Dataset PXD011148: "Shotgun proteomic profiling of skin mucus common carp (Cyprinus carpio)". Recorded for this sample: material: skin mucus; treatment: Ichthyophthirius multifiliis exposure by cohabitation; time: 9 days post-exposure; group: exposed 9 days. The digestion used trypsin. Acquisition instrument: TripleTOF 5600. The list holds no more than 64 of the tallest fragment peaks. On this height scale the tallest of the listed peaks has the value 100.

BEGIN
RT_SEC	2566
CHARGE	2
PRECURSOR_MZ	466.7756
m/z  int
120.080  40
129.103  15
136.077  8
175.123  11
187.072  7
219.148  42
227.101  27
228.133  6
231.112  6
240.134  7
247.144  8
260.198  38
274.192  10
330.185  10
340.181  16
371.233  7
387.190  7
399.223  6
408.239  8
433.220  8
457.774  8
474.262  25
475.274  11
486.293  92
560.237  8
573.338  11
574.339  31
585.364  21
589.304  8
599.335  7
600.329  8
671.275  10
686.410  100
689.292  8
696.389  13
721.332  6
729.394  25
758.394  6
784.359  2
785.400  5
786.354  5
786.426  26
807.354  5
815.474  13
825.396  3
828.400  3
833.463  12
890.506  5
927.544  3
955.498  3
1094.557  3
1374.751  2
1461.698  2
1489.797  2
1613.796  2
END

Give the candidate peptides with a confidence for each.
VFTVPEIK, 0.99

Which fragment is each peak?
mz,ion
120.080,Imm-F
129.103,y1-H2O
219.148,a2
247.144,b2
260.198,y2
330.185,b3-H2O
371.233,y3-H2O
408.239,y7-H2O(2+)
457.774,p-H2O(2+)
486.293,y4
585.364,y5
686.410,y6
815.474,y7-H2O

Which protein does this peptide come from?
Nucleophosmin 1a (A0A8C1MKN0), residues 235 to 242; the same sequence is also encoded elsewhere (other genes: 7).

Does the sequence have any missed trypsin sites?
The peptide contains none.

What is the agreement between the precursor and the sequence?
Error in ppm: -1.3 (calculated m/z 466.7762).

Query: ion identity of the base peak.
That peak, m/z 686.410, is y6: the last 6 residues (TVPEIK), charge 1+.